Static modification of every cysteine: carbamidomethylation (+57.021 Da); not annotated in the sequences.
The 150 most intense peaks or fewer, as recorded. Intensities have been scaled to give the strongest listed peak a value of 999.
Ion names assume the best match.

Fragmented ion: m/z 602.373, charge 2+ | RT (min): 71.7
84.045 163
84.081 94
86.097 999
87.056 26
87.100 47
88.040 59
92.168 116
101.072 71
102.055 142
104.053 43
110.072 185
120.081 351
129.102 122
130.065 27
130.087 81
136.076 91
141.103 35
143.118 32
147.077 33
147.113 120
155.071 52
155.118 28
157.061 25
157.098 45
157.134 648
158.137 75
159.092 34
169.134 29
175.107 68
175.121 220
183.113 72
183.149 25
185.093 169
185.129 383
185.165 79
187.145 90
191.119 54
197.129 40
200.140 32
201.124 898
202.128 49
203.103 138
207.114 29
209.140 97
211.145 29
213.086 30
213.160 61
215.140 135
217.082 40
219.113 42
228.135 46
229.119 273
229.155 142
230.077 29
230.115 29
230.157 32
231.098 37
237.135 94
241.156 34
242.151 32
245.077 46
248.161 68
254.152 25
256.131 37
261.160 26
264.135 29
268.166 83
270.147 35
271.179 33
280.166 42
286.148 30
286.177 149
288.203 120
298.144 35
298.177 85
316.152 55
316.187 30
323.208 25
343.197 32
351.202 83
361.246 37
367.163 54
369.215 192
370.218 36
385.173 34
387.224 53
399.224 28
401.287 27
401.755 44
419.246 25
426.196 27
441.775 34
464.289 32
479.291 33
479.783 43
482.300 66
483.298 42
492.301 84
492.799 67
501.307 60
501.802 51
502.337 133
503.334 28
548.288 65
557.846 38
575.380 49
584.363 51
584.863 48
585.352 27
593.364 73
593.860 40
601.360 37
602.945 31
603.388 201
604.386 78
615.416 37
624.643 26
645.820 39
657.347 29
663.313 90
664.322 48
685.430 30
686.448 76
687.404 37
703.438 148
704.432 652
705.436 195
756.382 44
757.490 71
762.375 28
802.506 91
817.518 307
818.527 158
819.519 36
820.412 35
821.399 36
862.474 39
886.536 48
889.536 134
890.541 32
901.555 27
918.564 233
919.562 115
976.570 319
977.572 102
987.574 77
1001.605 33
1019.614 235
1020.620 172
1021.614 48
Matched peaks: 175.121 (y1+ +R) | 288.203 (y2+ +L) | 401.287 (y3+ +I) | 502.337 (y4+ +T) | 704.432 (y6+ +TT) | 817.518 (y7+ +L) | 918.564 (y8+ +T) | 1019.614 (y9+ +T) | 185.129 (b2+ +AL) | 286.177 (b3+ +T) | 387.224 (b4+ +T) | 271.179 (y2-NH3+) | 687.404 (y6-NH3+) | 1001.605 (y9-H2O+) | 501.307 (y9-H2O++) | 501.802 (y9-NH3++) | 557.846 (y10-H2O++) | 268.166 (b3-H2O+) | 369.215 (b4-H2O+) | 482.300 (b5-H2O+) | 157.134 (a2+) | 593.364 (prec-H2O++) | 175.107 (int. TT-CO) | 185.093 (int. TT-H2O) | 187.145 (int. LT-CO) | 197.129 (int. LT-H2O) | 203.103 (int. TT) | 215.140 (int. LT) | 298.177 (int. LTT-H2O) | 316.187 (int. LTT) | 86.097 (imm(L/I)) | 87.100 (imm(L/I) iso1) | 158.137 (a2+ iso1) | 370.218 (b4-H2O+ iso1) | 593.860 (prec-H2O++ iso1) | 705.436 (y6+ iso1) | 818.527 (y7+ iso1) | 919.562 (y8+ iso1) | 1020.620 (y9+ iso1) | 1021.614 (y9+ iso2)
Likeliest peptide: ALTTLTTTILR, probability 99%
Modified residues: none
Theoretical neutral mass: 1202.7234 Da
Explained intensity: 46%
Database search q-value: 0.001
Protein match: CD81 antigen (Cd81, P35762)
Taxon: Mus musculus
Measured neutral mass: 1202.731 Da
Termini: one end was not made by the enzyme
Residues whose order the peaks leave open: A1-L2

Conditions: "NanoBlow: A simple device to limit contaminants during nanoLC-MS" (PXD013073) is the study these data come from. Sampled organism(s): Mus musculus. Sample details: material: brain tryptic digest; dose: 100 ng peptide injected. Protease: trypsin. Which instrument and fragmentation? Q Exactive and HCD.